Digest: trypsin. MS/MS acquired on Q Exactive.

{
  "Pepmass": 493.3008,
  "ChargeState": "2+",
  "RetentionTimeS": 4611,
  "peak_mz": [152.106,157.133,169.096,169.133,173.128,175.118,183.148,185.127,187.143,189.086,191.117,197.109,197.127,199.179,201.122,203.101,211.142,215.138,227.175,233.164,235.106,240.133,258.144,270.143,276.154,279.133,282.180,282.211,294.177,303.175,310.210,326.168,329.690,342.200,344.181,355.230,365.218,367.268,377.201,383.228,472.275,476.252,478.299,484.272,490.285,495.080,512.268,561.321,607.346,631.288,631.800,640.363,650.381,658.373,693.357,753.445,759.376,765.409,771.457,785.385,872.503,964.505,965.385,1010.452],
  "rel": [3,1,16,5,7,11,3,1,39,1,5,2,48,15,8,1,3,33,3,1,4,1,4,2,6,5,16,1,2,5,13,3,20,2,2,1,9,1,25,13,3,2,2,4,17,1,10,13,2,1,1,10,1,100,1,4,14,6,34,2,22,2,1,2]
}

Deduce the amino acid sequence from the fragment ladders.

With m/z 493.3008 and charge 2+, the precursor has a neutral mass of 984.587 Da.

y series from the C-terminal end, starting value H2O + H+ (19.018):
y2 276.154: +257.136 = a mass that would fit A + W, or E + K, or R + T
y3 377.201: +101.047 = T
y4 490.285: +113.084 = L/I
y5 561.321: +71.036 = A
y6 658.373: +97.052 = P
y7 771.457: +113.084 = L/I
y8 872.503: +101.046 = T
From: last y ion; to: whole peptide (MH+); difference: 113.09 = L/I

So far the sequence reads LTLPALT[257.136], with masses in place of the unread parts. L is written for L/I.

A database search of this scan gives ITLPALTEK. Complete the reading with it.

- EK: calculated 257.138, observed 257.136
Total: 984.586 Da calculated, 984.587 Da from the precursor.

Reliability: almost certain, 99%
Ion assignments:
- y6, 658.373
- b2-H2O, 197.127
- a2, 187.143
- y7, 771.457
- b2, 215.138
- y3, 377.201
- y8, 872.503
- y6^2+, 329.690
- y4, 490.285
- int(LPA), 282.180
- int(PA), 169.096
- b3-H2O, 310.210
- y5, 561.321
- int(TLPA), 383.228
- int(PALTE), 512.268
- y6-H2O, 640.363
- y2, 276.154
- y7-H2O, 753.445
- y2-H2O, 258.144
- int(LP), 211.142
- int(LP-CO), 183.148
- int(LTE-H2O), 326.168
- y4-H2O, 472.275
- b5-H2O, 478.299
- int(LTE), 344.181
- int(AL), 185.127
- int(AL-CO), 157.133